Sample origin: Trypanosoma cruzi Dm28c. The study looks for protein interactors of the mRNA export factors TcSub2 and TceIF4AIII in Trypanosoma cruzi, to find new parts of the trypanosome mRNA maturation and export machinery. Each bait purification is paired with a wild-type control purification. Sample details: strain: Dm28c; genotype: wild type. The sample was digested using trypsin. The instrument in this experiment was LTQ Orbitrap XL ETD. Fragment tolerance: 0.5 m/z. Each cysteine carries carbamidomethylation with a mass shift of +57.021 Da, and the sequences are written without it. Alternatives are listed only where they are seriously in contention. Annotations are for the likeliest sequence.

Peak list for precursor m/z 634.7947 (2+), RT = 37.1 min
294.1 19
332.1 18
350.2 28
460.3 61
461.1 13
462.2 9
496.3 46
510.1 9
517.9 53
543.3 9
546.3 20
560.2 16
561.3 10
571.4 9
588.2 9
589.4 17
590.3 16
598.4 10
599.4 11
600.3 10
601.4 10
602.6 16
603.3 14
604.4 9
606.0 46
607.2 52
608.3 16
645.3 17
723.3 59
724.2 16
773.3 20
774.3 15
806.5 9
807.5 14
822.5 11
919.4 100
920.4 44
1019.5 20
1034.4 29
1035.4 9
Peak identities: y2 = 294.1 | y4 = 496.3 | y6 = 723.3 | y7 = 822.5 | y8 = 919.4 | y8^2 = 460.3 | y9 = 1034.4 | y9^2 = 517.9 | b3 = 350.2 | b5 = 546.3 | b6 = 645.3 | b7 = 773.3 | y5-17 = 607.2 | b3-18 = 332.1 | y5-17+i = 608.3 | y6+i = 724.2 | y8+i = 920.4 | y9+i = 1035.4
Best match: FSDPVVQSDM(ox)K
Conf.: 99%
Alternatives: none
Elemental formula: C54H85N13O20S
Calculated mass: 1267.5755 Da
Precursor error: -0.5 ppm
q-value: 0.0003
Precursor neutral mass: 1267.575 Da
Stretches of unproven order: F1-S2, S8-D9, M10-K11